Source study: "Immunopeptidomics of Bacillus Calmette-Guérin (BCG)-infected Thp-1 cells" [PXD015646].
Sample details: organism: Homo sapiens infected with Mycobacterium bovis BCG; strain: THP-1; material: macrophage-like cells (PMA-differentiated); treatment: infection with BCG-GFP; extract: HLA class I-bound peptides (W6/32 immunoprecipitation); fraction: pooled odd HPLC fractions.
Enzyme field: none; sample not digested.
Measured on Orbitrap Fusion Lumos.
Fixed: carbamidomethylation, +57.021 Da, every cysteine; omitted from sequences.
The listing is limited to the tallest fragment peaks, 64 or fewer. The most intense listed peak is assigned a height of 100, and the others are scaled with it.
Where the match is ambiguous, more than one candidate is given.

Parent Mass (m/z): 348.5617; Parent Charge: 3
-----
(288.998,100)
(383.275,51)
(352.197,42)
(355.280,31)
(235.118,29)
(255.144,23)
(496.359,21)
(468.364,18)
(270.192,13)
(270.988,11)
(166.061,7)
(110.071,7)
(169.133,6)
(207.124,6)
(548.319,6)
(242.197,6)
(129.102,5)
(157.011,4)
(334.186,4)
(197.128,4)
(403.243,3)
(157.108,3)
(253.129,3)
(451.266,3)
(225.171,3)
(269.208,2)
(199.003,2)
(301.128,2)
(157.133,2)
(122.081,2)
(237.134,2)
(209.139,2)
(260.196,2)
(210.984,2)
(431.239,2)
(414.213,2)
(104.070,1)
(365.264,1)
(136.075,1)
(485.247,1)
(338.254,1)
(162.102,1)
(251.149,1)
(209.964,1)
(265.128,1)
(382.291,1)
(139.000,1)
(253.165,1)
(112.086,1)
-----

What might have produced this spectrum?
RLLLPVPHV, 99%

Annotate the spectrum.
imm H = 110.07 | imm R-NH3 = 112.09 | int(PV-CO) = 169.13 | int(PV) = 197.13 | int(PH-CO) = 207.12 | int(PH) = 235.12 | y2-H2O+ = 237.13 | a2+ = 242.20 | b2-NH3+ = 253.17 | y2+ = 255.14 | b2+ = 270.19 | y3-H2O+ = 334.19 | y3+ = 352.20 | a3+ = 355.28 | b3-H2O+ = 365.26 | b3+ = 383.28 | int(PVPH) = 431.24 | y4+ = 451.27 | a4+ = 468.36 | b4+ = 496.36 | y5+ = 548.32

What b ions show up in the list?
b2, b3 and b4.

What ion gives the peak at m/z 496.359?
The m/z 496.359 peak is b4+, meaning the first 4 residues (RLLL), charge 1+.

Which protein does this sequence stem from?
Transient receptor potential cation channel subfamily M member 2 (TRPM2, O94759, Homo sapiens), residues 587 to 595.

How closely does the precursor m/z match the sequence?
Expected m/z 348.5623; deviation -1.8 ppm.